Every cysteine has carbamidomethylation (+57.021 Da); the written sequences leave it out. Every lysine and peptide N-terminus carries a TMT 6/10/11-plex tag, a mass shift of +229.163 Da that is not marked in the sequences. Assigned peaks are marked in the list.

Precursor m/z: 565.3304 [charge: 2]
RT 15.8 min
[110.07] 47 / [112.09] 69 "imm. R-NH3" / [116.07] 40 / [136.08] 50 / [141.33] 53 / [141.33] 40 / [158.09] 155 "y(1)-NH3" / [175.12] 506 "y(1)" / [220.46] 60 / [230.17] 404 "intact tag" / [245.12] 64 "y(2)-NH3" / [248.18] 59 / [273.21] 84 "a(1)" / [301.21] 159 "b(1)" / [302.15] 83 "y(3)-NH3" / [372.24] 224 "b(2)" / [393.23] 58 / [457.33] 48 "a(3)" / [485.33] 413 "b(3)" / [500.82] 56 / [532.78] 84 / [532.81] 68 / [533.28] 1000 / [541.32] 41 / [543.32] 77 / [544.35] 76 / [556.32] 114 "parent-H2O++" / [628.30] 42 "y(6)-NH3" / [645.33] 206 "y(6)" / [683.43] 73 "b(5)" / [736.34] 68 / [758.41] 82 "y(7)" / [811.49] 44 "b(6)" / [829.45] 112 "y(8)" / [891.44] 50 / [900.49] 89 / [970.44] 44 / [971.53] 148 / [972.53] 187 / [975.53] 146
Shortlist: {"AALPTQGSR": "confident"}
Mods: only the fixed ones
Precursor mass error: +0.7 ppm
Matched intensity: 53%
Bonds covered: 6 of 8
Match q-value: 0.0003
Protein match: Uncharacterized protein (DQK91_20660, A0A6P1ZBL2)
Location: 368-376
Precursor neutral mass: 1128.646 Da

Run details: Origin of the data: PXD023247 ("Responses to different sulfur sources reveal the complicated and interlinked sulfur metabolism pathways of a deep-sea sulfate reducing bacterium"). The sample was sourced from Oceanidesulfovibrio marinus. The sample: run type: fraction series; strain: CS1; material: cells. Proteins were subjected to digestion with trypsin. The fragmentation method was HCD, and the measurements were made on Q Exactive Plus.